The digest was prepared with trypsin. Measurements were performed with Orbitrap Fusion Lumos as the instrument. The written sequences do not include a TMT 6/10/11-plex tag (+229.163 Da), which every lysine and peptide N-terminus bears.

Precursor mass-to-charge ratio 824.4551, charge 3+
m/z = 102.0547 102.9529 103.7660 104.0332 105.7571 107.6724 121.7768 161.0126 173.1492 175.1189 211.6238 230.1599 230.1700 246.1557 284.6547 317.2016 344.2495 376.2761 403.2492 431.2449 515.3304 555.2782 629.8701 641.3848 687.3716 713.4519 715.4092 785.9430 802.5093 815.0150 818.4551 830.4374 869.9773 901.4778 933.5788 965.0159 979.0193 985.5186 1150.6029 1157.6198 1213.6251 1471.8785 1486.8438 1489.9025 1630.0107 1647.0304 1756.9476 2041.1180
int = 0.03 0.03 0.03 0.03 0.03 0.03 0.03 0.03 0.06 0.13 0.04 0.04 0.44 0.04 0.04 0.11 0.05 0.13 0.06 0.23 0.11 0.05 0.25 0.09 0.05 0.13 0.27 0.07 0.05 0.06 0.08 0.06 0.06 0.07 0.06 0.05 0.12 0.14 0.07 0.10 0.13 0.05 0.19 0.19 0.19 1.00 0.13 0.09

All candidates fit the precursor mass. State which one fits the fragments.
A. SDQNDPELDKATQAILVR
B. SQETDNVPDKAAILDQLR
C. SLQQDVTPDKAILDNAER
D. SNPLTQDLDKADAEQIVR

D
Count the b and y ions that match: 2 for A, 2 for B, 8 for C and 16 for D.

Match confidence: confident
Labelled peaks:
| m/z | ion |
|---|---|
| 175.1189 | y1 |
| 515.3304 | y4 |
| 715.4092 | y6 |
| 830.4374 | y7 |
| 901.4778 | y8 |
| 629.8701 | y9++ |
| 1486.8438 | y11 |
| 2041.1180 | y16 |
| 317.2016 | b1 |
| 431.2449 | b2 |
| 641.3848 | b4 |
| 985.5186 | b7 |
| 1213.6251 | b9 |
| 785.9430 | b10++ |
| 1756.9476 | b12 |
| 979.0193 | b14++ |
| 869.9773 | b12-H2O++ |
| 403.2492 | a2 |
| 818.4551 | precursor-H2O+++ |
| 555.2782 | internal-PLTQD |
| 102.0547 | imm. E |
| 230.1700 | tag ion |